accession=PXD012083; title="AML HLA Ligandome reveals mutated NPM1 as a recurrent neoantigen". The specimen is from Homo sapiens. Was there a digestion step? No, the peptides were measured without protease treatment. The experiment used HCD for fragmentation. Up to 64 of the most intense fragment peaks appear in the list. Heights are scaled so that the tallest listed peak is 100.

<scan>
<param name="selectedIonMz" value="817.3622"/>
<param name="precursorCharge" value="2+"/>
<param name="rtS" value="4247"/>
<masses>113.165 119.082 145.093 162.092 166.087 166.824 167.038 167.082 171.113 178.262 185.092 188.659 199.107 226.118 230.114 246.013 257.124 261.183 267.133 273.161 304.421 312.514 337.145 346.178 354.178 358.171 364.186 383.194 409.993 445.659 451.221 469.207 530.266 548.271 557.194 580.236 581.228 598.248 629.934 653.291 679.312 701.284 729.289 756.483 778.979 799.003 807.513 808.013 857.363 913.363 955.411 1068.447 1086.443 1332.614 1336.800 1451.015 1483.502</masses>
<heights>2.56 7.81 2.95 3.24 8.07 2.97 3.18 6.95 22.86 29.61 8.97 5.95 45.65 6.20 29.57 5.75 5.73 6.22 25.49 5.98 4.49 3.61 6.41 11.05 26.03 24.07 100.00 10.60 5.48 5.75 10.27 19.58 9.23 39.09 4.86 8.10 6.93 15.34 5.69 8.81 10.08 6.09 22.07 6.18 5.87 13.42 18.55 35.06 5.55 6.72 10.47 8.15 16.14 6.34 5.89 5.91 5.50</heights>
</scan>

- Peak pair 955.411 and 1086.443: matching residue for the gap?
  A gap of 131.032 fits methionine (M), residue mass 131.040.

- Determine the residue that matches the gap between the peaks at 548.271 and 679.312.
  That is a gap of 131.041, so it matches methionine (M) (residue mass 131.040).

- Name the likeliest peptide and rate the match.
  TQQPQQDEMPSPTF
Probability: 0.99

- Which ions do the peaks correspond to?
  y1 = 166.087, PS-H2O internal = 167.082, PT-CO internal = 171.113, PS internal = 185.092, PT internal = 199.107, QP internal = 226.118, b2 = 230.114, QQ internal = 257.124, y2 = 267.133, y3-H2O = 346.178, QQP internal = 354.178, b3 = 358.171, y3 = 364.186, PSPT internal = 383.194, y4 = 451.221, PQQD internal = 469.207, y5-H2O = 530.266, y5 = 548.271, PQQDE internal = 598.248, y6 = 679.312, PQQDEM internal = 729.289, b8 = 955.411, b9-H2O = 1068.447, b9 = 1086.443

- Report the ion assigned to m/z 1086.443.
  Identity of m/z 1086.443: b9 - the first 9 residues (TQQPQQDEM), charge 1+.

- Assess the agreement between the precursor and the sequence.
  The m/z should be 817.3618 in theory, so the error is +0.5 ppm.

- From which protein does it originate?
  Apolipoprotein C-II (APOC2, P02655), residues 23 to 36.

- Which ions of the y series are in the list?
  y1, y2, y3, y4, y5 and y6.